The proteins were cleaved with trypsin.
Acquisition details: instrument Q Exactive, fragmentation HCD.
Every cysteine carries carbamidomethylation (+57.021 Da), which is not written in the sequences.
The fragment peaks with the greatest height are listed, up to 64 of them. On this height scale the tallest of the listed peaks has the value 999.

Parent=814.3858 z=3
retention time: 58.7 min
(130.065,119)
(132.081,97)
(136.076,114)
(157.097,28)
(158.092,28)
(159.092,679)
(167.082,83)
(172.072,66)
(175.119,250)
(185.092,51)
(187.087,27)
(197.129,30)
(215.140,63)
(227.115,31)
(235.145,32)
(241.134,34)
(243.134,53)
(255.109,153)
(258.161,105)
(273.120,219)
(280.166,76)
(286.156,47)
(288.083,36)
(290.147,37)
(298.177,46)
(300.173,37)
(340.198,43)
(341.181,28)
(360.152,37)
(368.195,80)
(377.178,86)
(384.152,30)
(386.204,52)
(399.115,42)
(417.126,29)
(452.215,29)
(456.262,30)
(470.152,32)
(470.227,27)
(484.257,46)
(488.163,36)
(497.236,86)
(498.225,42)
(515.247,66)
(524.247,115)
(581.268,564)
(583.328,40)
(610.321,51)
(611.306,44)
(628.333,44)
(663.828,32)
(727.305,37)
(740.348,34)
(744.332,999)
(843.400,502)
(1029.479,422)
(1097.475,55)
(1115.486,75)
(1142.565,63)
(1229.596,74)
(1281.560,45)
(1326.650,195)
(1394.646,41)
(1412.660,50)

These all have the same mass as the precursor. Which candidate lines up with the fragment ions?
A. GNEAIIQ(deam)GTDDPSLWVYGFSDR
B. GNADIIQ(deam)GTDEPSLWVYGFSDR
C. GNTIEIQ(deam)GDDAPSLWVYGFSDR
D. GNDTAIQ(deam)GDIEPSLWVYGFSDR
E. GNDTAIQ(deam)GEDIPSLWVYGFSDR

The answer is GNTIEIQ(deam)GDDAPSLWVYGFSDR, option C.

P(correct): 0.98
Ion assignments:
m/z 136.08: imm(Y)
m/z 157.10: internal PS-CO
m/z 158.09: y(1)-NH3
m/z 159.09: imm(W)
m/z 167.08: internal PS-H2O
m/z 172.07: b(2)
m/z 175.12: y(1)
m/z 185.09: internal PS
m/z 197.13: internal TI-H2O
m/z 215.14: internal TI
m/z 243.13: internal IE
m/z 255.11: b(3)-H2O
m/z 258.16: internal WV-CO
m/z 273.12: b(3)
m/z 280.17: internal PSL-H2O
m/z 286.16: internal WV
m/z 288.08: internal GDD
m/z 290.15: y(2)
m/z 298.18: internal PSL
m/z 300.17: internal LW
m/z 360.15: y(3)-NH3
m/z 368.20: b(4)-H2O
m/z 377.18: y(3)
m/z 386.20: b(4)
m/z 417.13: internal Q(deam)GDD
m/z 484.26: internal PSLW
m/z 497.24: b(5)-H2O
m/z 498.23: b(5)-NH3
m/z 515.25: b(5)
m/z 524.25: y(4)
m/z 581.27: y(5)
m/z 583.33: internal PSLWV
m/z 610.32: b(6)-H2O
m/z 611.31: b(6)-NH3
m/z 628.33: b(6)
m/z 663.83: y(11)++
m/z 727.31: y(6)-NH3
m/z 740.35: b(7)-NH3
m/z 744.33: y(6)
m/z 843.40: y(7)
m/z 1029.48: y(8)
m/z 1097.48: b(11)-H2O
m/z 1115.49: b(11)
m/z 1142.57: y(9)
m/z 1229.60: y(10)
m/z 1281.56: b(13)-H2O
m/z 1326.65: y(11)
m/z 1394.65: b(14)-H2O
m/z 1412.66: b(14)